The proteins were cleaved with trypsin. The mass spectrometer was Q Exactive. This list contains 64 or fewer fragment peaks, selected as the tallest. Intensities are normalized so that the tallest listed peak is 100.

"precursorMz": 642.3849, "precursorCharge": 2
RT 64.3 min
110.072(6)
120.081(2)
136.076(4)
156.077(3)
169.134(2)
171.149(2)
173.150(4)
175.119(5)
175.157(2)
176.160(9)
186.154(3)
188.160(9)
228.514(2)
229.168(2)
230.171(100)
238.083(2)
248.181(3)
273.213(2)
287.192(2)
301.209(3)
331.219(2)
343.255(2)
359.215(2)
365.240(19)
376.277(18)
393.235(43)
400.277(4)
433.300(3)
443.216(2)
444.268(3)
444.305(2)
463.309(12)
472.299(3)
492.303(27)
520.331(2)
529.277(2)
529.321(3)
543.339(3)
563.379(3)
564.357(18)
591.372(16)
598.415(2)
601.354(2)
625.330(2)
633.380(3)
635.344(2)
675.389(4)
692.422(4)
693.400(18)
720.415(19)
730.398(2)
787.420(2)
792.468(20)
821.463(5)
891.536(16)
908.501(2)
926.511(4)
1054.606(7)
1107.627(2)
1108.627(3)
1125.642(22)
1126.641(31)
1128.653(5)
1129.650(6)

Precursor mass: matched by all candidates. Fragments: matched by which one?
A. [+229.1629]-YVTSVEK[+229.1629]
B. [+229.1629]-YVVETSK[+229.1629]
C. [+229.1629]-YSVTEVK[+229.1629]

B: [+229.1629]-YVVETSK[+229.1629].

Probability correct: 0.99
Interpreted peaks: intact tag = 230.171, b1 = 393.235, b2 = 492.303, y5 = 792.468, a1 = 365.240, b4 = 720.415, y1 = 376.277, y3 = 564.357, y4 = 693.400, b3 = 591.372, y6 = 891.536, y2 = 463.309, b5 = 821.463, a4 = 692.422, imm(Y) = 136.076, y4-H2O = 675.389, a3 = 563.379, prec-H2O^2 = 633.380, b6 = 908.501